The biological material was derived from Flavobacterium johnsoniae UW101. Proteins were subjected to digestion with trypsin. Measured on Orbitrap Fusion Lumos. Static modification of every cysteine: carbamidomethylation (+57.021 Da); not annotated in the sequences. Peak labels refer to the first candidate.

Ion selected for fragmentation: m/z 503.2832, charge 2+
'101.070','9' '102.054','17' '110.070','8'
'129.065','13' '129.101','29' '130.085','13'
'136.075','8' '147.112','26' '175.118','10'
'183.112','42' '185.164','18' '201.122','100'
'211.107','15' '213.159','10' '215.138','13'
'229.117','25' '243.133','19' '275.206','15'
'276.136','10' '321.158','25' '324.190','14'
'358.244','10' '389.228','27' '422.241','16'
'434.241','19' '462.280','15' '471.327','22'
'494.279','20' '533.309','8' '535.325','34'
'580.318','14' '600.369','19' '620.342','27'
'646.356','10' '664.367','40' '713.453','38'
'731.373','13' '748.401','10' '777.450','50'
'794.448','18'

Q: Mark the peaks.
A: 201.122 a(2)+ | 777.450 y(6)+ | 664.367 y(5)+ | 713.453 y(6)-CH4SO+ | 535.325 y(4)+ | 129.101 y(1)-H2O+ | 389.228 y(6)++ | 147.112 y(1)+ | 229.117 b(2)+ | 471.327 y(4)-CH4SO+ | 494.279 p-H2O++ | 600.369 y(5)-CH4SO+ | 243.133 internal LE | 185.164 internal VL-CO | 102.054 a(1)+ | 422.241 y(3)+ | 275.206 y(2)+ | 211.107 b(2)-H2O+ | 324.190 b(3)-H2O+ | 130.085 y(1)-NH3+ | 215.138 internal LE-CO | 213.159 internal VL | 646.356 y(5)-H2O+ | 276.136 internal M[+15.9949]K | 358.244 y(3)-CH4SO+

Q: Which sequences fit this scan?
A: EVLEIM[+15.9949]KK
Conf.: 0.99

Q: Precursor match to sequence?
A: The deviation from the calculated m/z of 503.2861 is -5.7 ppm.